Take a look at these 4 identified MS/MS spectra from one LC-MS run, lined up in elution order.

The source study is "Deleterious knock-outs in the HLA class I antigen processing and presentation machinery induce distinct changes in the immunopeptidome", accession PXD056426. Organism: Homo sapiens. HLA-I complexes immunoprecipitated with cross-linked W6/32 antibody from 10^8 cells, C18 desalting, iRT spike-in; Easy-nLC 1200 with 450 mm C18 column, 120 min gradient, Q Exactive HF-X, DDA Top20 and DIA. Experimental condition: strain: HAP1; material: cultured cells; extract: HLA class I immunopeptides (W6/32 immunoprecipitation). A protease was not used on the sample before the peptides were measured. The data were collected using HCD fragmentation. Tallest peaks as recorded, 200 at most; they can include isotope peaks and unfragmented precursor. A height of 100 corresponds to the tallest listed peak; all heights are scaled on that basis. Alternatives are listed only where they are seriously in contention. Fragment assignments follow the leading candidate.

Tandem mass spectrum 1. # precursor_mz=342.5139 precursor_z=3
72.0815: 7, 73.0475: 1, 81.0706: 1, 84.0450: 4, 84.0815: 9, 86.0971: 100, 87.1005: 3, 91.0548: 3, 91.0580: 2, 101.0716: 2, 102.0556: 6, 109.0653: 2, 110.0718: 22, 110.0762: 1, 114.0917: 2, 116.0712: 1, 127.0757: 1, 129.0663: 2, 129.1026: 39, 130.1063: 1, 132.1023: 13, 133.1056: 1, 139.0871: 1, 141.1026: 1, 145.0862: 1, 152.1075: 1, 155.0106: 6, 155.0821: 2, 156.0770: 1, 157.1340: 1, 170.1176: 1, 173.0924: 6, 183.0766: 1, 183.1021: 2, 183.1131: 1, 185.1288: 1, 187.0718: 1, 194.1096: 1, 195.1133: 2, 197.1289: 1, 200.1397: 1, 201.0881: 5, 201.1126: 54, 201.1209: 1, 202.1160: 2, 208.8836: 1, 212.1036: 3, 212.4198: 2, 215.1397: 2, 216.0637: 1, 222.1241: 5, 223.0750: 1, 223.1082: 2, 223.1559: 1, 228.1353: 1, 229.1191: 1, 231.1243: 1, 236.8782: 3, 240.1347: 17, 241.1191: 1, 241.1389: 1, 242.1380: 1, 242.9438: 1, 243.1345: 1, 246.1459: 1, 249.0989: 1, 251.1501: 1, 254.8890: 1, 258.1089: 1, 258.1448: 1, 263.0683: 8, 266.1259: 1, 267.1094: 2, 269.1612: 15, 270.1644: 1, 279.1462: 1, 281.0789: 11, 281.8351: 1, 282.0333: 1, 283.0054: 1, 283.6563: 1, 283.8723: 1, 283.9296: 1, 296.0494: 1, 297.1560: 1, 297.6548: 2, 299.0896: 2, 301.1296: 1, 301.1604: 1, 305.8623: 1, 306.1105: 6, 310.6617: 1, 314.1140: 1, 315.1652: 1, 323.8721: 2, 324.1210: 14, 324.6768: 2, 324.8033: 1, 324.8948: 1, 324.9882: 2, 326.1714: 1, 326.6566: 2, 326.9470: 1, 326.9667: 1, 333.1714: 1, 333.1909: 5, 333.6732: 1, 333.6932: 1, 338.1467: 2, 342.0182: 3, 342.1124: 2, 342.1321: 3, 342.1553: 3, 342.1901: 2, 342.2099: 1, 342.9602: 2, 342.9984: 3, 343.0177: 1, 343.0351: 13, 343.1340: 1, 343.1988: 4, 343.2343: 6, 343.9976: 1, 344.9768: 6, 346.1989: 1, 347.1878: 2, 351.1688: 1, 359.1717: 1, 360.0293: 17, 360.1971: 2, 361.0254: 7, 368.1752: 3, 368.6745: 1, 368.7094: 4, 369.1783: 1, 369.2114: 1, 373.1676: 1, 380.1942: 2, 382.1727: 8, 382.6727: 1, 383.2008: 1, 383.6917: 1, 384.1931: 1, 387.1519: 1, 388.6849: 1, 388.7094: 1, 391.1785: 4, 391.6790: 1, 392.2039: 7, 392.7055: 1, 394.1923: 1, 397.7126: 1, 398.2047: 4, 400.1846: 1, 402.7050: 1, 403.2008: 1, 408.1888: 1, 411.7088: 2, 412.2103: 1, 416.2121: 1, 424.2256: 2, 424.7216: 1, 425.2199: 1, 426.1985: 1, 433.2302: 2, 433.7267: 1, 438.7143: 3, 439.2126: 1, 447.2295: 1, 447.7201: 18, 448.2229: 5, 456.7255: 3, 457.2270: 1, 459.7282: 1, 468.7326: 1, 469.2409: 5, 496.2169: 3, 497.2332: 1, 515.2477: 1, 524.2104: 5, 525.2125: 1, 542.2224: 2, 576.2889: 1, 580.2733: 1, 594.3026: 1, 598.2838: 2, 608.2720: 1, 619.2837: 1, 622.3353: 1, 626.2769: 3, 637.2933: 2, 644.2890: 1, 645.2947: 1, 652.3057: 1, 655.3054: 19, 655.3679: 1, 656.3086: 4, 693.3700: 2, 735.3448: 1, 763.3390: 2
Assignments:
132.1023	y1 +L
269.1612	y2 +H
398.2047	y3 +E
469.2409	y4 +A
598.2838	y5 +E
655.3054	y6 +G
392.2039	y7++ +K
456.7255	y8++ +E
243.1345	b2 +IE
447.7201	b8++
114.0917	y1-H2O
251.1501	y2-H2O
380.1942	y3-H2O
580.2733	y5-H2O
637.2933	y6-H2O
383.2008	y7-H2O++
383.6917	y7-NH3++
438.7143	b8-H2O++
215.1397	a2
258.1089	int(GEA)
297.1560	int(EKG-H2O)
315.1652	int(EKG)
338.1467	int(AEH)
387.1519	int(GEAE)
84.0450	imm(E-H2O)
84.0815	imm(K-NH3)
86.0971	imm(L/I)
102.0556	imm(E)
110.0718	imm(H)
87.1005	imm(L/I) 13C
133.1056	y1 13C
270.1644	y2 13C
384.1931	y7-NH3++ 13C
392.7055	y7++ 13C
439.2126	b8-H2O++ 13C
448.2229	b8++ 13C
457.2270	y8++ 13C
656.3086	y6 13C
Shortlist:
1) IEKGEAEHL, probability 99%
Formula: C44H72N12O16
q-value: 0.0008
Species: Homo sapiens

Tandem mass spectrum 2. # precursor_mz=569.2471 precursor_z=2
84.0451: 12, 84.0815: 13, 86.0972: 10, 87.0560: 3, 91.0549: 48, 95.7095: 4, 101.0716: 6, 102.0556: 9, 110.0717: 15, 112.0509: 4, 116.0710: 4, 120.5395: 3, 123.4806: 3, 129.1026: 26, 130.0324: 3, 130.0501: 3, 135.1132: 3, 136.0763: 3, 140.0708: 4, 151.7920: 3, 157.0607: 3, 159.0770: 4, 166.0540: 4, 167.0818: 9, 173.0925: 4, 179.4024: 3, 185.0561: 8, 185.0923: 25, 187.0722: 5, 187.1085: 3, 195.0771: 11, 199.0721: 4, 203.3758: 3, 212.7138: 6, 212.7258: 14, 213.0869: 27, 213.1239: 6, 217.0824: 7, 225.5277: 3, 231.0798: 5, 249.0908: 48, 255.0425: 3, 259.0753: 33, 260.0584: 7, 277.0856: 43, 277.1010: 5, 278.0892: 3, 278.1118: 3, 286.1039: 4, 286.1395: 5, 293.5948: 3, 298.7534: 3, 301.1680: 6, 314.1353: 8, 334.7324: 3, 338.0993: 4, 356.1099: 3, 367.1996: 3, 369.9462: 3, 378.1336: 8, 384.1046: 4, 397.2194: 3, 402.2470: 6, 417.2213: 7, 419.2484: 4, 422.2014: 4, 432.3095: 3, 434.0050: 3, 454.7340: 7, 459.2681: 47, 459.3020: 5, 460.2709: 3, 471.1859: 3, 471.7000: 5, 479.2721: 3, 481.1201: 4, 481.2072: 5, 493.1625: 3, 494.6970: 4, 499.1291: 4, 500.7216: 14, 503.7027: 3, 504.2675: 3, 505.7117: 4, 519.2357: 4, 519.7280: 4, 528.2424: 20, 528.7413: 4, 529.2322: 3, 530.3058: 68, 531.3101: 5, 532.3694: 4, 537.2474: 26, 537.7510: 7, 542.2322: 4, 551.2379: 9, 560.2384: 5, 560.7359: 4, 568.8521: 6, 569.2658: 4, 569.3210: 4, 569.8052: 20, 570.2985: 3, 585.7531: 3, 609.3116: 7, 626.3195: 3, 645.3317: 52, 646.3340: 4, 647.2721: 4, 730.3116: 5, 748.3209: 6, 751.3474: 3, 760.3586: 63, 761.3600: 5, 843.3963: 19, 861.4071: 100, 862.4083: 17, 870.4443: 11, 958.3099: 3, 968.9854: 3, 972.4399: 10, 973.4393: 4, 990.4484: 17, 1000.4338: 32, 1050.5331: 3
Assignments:
402.2470	y3 +NRL
459.2681	y4 +G
530.3058	y5 +A
645.3317	y6 +D
760.3586	y7 +D
861.4071	y8 +T
990.4484	y9 +E
277.0856	b2 +M[Oxidation]E
378.1336	b3 +T
493.1625	b4 +D
503.7027	b9++
843.3963	y8-H2O
422.2014	y8-H2O++
972.4399	y9-H2O
213.0869	b2-CH4SO
259.0753	b2-H2O
314.1353	b3-CH4SO
494.6970	b9-H2O++
249.0908	a2
537.2474	precursor-CH4SO++
560.2384	precursor-H2O++
159.0770	int(DA-CO)
187.0722	int(DA)
199.0721	int(TD-H2O)
217.0824	int(TD)
84.0451	imm(E-H2O)
86.0972	imm(L/I)
87.0560	imm(N)
102.0556	imm(E)
278.0892	b2 13C
460.2709	y4 13C
531.3101	y5 13C
537.7510	precursor-CH4SO++ 13C
560.7359	precursor-H2O++ 13C
646.3340	y6 13C
761.3600	y7 13C
862.4083	y8 13C
973.4393	y9-H2O 13C
Shortlist:
1) M[Oxidation]ETDDAGNRL, probability 99%
Formula: C43H72N14O20S
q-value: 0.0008
Species: Homo sapiens

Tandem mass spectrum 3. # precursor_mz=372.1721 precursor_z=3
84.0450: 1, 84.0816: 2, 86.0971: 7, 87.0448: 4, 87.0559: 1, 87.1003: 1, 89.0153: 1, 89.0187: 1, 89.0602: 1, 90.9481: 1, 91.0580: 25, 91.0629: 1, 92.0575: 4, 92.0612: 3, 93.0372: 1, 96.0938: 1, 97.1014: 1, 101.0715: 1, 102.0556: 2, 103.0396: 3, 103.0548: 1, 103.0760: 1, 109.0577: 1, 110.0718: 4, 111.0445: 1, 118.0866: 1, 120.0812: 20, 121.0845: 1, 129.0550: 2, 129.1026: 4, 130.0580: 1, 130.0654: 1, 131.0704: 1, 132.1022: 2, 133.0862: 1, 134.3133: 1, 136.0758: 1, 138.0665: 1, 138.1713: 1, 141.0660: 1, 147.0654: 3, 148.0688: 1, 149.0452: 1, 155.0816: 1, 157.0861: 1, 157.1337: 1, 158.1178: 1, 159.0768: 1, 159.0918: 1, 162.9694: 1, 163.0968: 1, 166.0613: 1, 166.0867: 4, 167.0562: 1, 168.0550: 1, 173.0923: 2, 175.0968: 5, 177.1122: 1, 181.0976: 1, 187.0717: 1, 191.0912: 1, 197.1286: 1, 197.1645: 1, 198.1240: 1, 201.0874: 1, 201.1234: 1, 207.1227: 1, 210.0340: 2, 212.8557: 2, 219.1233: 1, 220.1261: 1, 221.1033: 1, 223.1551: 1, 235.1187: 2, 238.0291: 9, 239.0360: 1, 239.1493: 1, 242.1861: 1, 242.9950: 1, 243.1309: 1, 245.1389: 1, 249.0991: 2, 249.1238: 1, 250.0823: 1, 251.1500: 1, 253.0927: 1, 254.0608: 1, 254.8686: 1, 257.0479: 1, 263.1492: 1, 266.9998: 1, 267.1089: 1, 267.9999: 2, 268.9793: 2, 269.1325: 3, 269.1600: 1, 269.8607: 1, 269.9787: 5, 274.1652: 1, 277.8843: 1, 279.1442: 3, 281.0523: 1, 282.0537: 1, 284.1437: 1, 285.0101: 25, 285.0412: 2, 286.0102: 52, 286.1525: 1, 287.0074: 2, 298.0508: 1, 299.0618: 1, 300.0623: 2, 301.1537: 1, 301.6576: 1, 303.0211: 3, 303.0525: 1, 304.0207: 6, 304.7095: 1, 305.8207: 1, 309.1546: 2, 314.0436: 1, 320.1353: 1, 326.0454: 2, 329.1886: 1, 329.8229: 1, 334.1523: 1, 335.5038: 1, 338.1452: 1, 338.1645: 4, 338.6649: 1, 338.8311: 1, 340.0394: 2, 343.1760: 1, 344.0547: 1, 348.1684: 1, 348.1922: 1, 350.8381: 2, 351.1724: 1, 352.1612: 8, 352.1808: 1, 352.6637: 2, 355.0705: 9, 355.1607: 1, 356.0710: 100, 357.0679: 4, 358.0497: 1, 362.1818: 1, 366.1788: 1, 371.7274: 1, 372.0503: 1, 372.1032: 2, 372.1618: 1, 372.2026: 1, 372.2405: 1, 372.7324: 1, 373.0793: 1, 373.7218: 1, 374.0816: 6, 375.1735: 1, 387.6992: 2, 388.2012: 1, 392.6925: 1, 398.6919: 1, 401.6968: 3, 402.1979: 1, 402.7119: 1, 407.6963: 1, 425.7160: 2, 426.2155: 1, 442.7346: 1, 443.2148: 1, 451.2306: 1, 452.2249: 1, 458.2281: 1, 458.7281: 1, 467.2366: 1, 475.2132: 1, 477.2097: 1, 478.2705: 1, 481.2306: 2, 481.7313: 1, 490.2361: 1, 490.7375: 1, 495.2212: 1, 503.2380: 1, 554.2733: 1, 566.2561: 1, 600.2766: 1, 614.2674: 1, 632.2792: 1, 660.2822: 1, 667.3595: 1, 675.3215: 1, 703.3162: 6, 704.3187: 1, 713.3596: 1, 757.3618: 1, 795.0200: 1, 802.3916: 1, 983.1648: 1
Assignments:
166.0867	y1 +F
201.0874	b2 +AE
338.1452	b3 +H
451.2306	b4 +L
566.2561	b5 +D
703.3162	b6 +H
352.1612	b6++
802.3916	b7 +V
401.6968	b7++
475.2132	b8++ +M[Oxidation]
249.1238	y2-CH4SO
348.1922	y3-CH4SO
600.2766	y5-CH4SO
713.3596	y6-CH4SO
320.1353	b3-H2O
392.6925	b7-H2O++
173.0923	a2
675.3215	a6
350.8381	precursor-CH4SO+++
84.0450	imm(E-H2O)
86.0971	imm(L/I)
102.0556	imm(E)
110.0718	imm(H)
120.0812	imm(F)
87.1003	imm(L/I) 13C
121.0845	imm(F) 13C
351.1724	precursor-CH4SO+++ 13C
352.6637	b6++ 13C
402.1979	b7++ 13C
704.3187	b6 13C
Shortlist:
1) AEHLDHVM[Oxidation]F, probability 90%
Formula: C49H71N13O15S
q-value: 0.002
Species: Homo sapiens

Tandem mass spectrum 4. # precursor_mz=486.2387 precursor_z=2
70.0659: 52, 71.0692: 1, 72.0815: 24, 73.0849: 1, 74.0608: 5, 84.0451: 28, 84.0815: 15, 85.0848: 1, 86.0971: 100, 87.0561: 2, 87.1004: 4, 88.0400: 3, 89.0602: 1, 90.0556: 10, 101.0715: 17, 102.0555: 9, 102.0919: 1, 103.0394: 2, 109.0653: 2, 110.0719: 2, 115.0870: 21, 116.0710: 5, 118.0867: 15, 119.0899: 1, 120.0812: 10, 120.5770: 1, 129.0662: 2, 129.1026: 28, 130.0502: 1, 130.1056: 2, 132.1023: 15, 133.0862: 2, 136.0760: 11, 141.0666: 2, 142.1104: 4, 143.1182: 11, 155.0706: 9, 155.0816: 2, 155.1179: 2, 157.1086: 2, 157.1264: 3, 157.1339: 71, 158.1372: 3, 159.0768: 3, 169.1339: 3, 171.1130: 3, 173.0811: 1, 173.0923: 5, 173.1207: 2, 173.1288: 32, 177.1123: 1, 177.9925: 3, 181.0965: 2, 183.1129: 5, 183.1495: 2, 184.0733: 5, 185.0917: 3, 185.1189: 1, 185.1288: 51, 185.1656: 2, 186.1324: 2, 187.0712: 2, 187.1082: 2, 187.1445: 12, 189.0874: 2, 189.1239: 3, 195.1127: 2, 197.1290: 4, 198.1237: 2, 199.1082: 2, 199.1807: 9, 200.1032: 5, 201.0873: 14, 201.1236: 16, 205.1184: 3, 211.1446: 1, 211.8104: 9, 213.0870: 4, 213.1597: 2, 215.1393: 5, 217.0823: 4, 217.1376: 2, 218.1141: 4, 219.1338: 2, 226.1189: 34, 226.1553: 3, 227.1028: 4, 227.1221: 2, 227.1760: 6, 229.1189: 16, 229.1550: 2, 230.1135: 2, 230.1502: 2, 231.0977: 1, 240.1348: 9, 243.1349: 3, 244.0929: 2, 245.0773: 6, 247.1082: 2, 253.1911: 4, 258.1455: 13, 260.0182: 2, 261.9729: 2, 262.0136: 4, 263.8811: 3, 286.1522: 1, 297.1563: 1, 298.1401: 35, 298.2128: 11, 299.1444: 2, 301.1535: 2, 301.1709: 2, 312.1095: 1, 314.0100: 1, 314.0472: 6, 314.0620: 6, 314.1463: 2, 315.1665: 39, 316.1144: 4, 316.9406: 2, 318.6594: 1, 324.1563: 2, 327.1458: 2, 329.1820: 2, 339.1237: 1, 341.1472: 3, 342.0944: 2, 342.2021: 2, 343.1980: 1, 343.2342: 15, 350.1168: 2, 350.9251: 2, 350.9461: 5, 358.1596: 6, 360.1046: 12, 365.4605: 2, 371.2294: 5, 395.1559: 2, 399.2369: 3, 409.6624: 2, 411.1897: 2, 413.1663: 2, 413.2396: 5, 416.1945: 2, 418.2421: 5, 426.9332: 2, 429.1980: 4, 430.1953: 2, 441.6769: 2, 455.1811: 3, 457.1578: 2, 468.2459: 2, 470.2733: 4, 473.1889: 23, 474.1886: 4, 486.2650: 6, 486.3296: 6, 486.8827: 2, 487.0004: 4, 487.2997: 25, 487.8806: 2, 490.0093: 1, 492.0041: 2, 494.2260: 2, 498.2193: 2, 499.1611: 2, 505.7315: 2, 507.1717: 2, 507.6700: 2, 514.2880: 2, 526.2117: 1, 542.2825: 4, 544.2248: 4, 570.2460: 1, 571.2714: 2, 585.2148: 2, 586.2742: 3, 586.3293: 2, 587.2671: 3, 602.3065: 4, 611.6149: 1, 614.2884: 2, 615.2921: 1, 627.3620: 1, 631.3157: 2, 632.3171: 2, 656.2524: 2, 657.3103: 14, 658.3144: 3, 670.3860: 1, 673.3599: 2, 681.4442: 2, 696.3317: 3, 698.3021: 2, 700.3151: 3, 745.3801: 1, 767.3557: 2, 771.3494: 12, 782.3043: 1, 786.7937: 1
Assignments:
90.0556	y1 +A
218.1141	y2 +Q
315.1665	y3 +P
430.1953	y4 +D
185.1288	b2 +AL
298.2128	b3 +I
413.2396	b4 +D
542.2825	b5 +E
657.3103	b6 +D
200.1032	y2-H2O
201.0873	y2-NH3
297.1563	y3-H2O
298.1401	y3-NH3
413.1663	y4-NH3
656.2524	y6-H2O
157.1339	a2
514.2880	a5
341.1472	int(DPQ)
342.0944	int(DED-H2O)
342.2021	int(LID)
358.1596	int(IDE)
360.1046	int(DED)
457.1578	int(DEDP)
473.1889	int(IDED)
70.0659	imm(P)
84.0451	imm(E-H2O)
86.0971	imm(L/I)
88.0400	imm(D)
101.0715	imm(Q)
102.0555	imm(E)
71.0692	imm(P) 13C
87.1004	imm(L/I) 13C
158.1372	a2 13C
186.1324	b2 13C
299.1444	y3-NH3 13C
474.1886	int(IDED) 13C
658.3144	b6 13C
Shortlist:
1) ALIDEDPQA, probability 99%
Formula: C41H66N10O17
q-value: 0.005
Species: Homo sapiens